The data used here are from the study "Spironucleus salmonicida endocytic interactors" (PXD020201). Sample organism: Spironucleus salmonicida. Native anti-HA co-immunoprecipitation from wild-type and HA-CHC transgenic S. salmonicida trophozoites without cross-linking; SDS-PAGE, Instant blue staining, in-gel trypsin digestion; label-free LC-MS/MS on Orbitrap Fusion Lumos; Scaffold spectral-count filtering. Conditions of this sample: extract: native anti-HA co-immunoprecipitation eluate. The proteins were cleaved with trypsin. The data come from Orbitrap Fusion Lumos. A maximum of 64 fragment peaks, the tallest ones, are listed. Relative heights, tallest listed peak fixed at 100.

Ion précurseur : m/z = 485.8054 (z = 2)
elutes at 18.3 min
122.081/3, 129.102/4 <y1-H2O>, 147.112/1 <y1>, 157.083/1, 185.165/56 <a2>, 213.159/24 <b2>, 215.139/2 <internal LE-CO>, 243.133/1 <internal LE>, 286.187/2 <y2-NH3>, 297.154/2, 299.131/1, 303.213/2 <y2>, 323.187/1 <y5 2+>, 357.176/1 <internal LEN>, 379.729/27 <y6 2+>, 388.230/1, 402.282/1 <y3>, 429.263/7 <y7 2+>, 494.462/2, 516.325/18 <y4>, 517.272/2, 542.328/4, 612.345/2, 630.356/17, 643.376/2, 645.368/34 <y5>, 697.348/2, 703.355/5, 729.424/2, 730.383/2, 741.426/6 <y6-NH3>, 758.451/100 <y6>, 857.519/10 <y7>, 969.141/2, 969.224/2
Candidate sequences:
- LVLENVRK: 99%
Chemical formula: C43H79N13O12
Calculated monoisotopic mass: 969.5971 Da
Precursor mass error: -0.9 ppm
Explained intensity: 85%
Bonds covered: 7 of 7
Protein match: FAD/FMN dependent oxidoreductase (SS50377_16942, V6LG63)
Residues: 179-186
Observed mass: 969.596 Da
Residues the ladder does not order: none